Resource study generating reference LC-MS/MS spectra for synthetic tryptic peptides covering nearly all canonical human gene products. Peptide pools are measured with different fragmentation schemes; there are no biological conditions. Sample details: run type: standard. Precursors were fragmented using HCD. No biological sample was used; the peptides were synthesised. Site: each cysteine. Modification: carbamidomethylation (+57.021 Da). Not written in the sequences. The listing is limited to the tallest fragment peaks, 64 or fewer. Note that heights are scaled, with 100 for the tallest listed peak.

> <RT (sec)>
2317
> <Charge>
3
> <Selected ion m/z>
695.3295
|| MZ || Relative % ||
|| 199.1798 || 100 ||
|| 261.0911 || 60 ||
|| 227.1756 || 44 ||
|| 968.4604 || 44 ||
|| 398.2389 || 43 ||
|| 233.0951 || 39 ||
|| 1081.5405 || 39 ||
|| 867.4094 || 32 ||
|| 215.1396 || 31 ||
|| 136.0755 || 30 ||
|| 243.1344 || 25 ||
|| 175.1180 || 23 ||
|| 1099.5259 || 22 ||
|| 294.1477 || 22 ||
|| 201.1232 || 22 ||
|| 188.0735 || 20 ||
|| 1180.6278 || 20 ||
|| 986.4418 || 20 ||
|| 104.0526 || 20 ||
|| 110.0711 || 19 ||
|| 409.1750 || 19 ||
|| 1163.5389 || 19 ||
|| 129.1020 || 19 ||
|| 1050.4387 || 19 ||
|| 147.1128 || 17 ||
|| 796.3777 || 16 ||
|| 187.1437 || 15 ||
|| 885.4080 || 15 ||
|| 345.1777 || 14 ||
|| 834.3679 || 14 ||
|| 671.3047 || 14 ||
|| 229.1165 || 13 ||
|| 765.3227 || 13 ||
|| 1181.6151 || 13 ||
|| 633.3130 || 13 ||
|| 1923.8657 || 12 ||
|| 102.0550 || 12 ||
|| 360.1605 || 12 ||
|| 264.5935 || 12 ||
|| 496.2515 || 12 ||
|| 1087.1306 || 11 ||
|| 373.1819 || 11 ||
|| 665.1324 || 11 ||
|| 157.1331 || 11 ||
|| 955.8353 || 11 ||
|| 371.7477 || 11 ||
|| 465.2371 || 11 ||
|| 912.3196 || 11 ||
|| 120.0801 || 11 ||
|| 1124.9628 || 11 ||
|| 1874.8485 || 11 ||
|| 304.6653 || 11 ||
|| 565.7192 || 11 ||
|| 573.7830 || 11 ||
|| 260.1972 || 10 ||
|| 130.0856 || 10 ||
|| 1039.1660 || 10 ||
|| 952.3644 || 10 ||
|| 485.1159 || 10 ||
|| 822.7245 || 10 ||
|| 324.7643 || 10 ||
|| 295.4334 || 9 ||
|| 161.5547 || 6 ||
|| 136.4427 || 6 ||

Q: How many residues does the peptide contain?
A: Residue count: 19.

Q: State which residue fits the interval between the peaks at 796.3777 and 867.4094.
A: The interval measures 71.0317 and matches alanine (A), residue mass 71.0371.

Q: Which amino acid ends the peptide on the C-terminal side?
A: R = arginine.

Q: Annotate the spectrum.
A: 175.1180 [y1]; 496.2515 [y4]; 633.3130 [y5]; 796.3777 [y6]; 867.4094 [y7]; 968.4604 [y8]; 1081.5405 [y9]; 1180.6278 [y10]; 261.0911 [b2]; 360.1605 [b3]; 233.0951 [a2]; 102.0550 [imm E]; 104.0526 [imm M]; 110.0711 [imm H]; 136.0755 [imm Y]

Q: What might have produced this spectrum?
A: MEVEDSGGVVLTAYHSYAR (confidence 0.99)

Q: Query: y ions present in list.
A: y1, y4, y5, y6, y7, y8, y9 and y10.

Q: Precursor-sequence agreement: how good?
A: The error is -0.7 ppm, given a calculated m/z of 695.3300.

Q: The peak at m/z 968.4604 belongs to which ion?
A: m/z 968.4604 represents y8, namely the last 8 residues (TAYHSYAR), charge 1+.

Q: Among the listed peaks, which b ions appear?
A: b2 and b3.